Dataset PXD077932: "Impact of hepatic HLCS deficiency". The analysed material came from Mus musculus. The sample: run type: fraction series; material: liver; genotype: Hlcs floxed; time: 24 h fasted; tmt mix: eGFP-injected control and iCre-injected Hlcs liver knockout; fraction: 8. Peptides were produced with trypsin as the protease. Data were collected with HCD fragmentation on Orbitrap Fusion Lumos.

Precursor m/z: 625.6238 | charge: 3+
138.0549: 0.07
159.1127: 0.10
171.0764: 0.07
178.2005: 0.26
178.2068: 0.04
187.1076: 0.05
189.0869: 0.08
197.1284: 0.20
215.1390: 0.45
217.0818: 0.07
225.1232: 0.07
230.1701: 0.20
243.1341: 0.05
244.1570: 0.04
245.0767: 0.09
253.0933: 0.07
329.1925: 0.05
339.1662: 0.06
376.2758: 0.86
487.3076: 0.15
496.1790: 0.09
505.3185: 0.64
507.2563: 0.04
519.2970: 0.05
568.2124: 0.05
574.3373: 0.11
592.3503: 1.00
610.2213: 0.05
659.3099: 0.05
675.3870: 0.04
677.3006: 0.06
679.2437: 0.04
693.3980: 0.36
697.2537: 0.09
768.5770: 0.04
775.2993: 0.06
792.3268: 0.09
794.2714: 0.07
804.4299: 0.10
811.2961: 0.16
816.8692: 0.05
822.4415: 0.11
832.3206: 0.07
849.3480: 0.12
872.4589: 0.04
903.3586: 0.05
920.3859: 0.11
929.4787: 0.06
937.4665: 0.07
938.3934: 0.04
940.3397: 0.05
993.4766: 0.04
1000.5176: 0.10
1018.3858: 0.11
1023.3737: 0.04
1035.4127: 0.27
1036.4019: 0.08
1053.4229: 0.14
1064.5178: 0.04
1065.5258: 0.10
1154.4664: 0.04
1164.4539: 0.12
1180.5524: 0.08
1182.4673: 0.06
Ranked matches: {"ELNSNHDGADETSEK[TMT6plex]": 0.99}
Mods: a TMT 6/10/11-plex tag on K15
Calculated mass: 1873.8493 Da
Precursor mass error: +0.2 ppm
Source protein: Isoform 2 of Protein SET (Set, Q9EQU5-2)
Organism: Mus musculus
Precursor neutral mass: 1873.850 Da
Fragment matches:
y1: 376.2758
y2: 505.3185
y3: 592.3503
y4: 693.3980
y5: 822.4415
y6: 937.4665
y8: 1065.5258
y9: 1180.5524
y10++: 659.3099
y13++: 816.8692
b2: 243.1341
b9: 938.3934
b10: 1053.4229
b11: 1182.4673
y2-H2O: 487.3076
y2-H2O++: 244.1570
y3-H2O: 574.3373
y4-H2O: 675.3870
y5-H2O: 804.4299
b2-H2O: 225.1232
b3-H2O: 339.1662
b6-H2O: 677.3006
b7-H2O: 792.3268
b8-H2O: 849.3480
b9-H2O: 920.3859
b10-H2O: 1035.4127
b10-NH3: 1036.4019
b11-H2O: 1164.4539
a2: 215.1390
a11: 1154.4664
int. TS-H2O: 171.0764
int. TS: 189.0869
int. SE: 217.0818
int. DE: 245.0767
int. HD: 253.0933
whole tag: 230.1701